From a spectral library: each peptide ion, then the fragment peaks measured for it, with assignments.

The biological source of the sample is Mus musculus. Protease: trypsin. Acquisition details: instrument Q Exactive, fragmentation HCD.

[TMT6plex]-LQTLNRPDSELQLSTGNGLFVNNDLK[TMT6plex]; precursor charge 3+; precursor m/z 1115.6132
110.072 = 96, 120.081 = 133 <imm F>, 156.077 = 106, 188.160 = 101, 230.170 = 999 <tag ion>
235.119 = 191, 315.259 = 141 <a1>, 343.254 = 230 <b1>, 344.120 = 61 <int. NND>, 376.276 = 563 <y1>
471.312 = 173 <b2>, 478.298 = 64 <b6(2+)>, 489.360 = 919 <y2>, 548.347 = 69, 572.360 = 90 <b3>
584.338 = 427 <b8(2+)>, 604.386 = 157 <y3>, 678.378 = 81, 685.445 = 105 <b4>, 692.375 = 124 <b10(2+)>
718.430 = 110 <y4>, 749.416 = 60, 798.948 = 75, 799.451 = 88, 812.947 = 361 <b12(2+)>
815.448 = 78 <y5-17>, 832.472 = 375 <y5>, 848.938 = 64, 869.490 = 117 <b13(2+)>, 903.998 = 64 <b14-18(2+)>
904.999 = 73, 913.494 = 82, 931.542 = 209 <y6>, 938.567 = 105 <b6-17>, 955.021 = 83 <b15-17(2+)>
1049.057 = 67 <b17(2+)>, 1049.561 = 114 <b17(2+) M+1>, 1077.574 = 121 <b18(2+)>, 1078.601 = 146 <y7>, 1167.671 = 84 <b8>
Confidence in the match: confident